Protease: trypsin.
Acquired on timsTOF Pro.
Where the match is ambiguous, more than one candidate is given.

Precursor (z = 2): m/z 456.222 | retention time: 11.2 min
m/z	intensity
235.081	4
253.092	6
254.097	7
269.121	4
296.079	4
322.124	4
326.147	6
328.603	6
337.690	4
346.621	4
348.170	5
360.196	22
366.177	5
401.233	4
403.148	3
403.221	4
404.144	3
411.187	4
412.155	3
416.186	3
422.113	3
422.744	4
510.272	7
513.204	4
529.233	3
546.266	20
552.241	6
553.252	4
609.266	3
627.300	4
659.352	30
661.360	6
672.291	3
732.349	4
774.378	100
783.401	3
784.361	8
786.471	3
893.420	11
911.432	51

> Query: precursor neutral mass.
910.429 Da, where the mass equals 2 times (m/z − 1.00728).

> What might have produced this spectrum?
HDLADGQR [99%]

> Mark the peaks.
235.081: b2-H2O, 253.092: b2, 348.170: b3-H2O, 360.196: y3, 366.177: b3, 529.233: y5-NH3, 546.266: y5, 552.241: b5, 609.266: b6, 659.352: y6, 774.378: y7, 911.432: precursor

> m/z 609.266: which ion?
Ion: b6. m/z: 609.266. Corresponds to the first 6 residues (HDLADG), charge 1+.

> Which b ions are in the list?
b2, b3, b5 and b6.

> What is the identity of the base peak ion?
m/z 774.378 is identified as y7, representing the last 7 residues (DLADGQR), charge 1+.

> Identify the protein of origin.
Methyl-accepting chemotaxis protein (CCNA_02364, A0A0H3CBW6), residues 389 to 396.